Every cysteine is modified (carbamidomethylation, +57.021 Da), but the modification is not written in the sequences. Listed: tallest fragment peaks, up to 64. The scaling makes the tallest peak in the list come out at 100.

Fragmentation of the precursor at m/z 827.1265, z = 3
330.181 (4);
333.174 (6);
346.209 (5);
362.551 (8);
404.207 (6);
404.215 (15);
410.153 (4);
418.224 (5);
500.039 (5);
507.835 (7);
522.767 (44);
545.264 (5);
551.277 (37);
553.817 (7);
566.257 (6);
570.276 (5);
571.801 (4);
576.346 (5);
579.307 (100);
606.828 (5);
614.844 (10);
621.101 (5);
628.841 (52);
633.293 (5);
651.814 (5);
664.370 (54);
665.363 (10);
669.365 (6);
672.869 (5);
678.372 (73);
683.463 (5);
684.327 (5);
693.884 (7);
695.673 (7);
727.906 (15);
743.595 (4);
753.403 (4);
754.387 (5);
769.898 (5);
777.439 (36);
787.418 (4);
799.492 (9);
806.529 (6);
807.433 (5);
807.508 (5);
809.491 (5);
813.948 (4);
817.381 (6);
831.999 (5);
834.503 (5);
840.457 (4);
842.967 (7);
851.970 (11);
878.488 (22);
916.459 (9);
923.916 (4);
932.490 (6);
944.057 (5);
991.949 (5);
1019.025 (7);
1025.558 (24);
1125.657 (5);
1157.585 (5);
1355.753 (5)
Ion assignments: 333.174 (y3), 404.215 (y4), 551.277 (y5), 664.370 (y6), 777.439 (y7), 878.488 (y8), 1025.558 (y9), 753.403 (b7), 916.459 (b8), 522.767 (b9 2+), 1157.585 (b10), 579.307 (b10 2+), 628.841 (b11 2+), 1355.753 (b12), 678.372 (b12 2+), 727.906 (b13 2+), 851.970 (b15 2+), 553.817 (y10-H2O 2+), 669.365 (b12-H2O 2+), 842.967 (b15-H2O 2+), 346.209 (int. VVF)
Possible peptides: {"NILGHAFYQLVVVFTLLFAGEK": 0.99}
Modified residues: none
Formula: C121H183N27O29
Calculated mass: 2478.3675 Da
Matched intensity: 69%
Bonds covered: 13 of 21

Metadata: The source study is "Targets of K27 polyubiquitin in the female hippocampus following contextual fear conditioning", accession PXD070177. The sample was obtained from Rattus norvegicus. Recorded for this sample: strain: Sprague-Dawley; material: dorsal hippocampus CA1; extract: K27 polyubiquitin immunoprecipitation; sex: female. Protease for the digest: trypsin. Mass spectrometer used: Bruker Daltonics timsTOF series.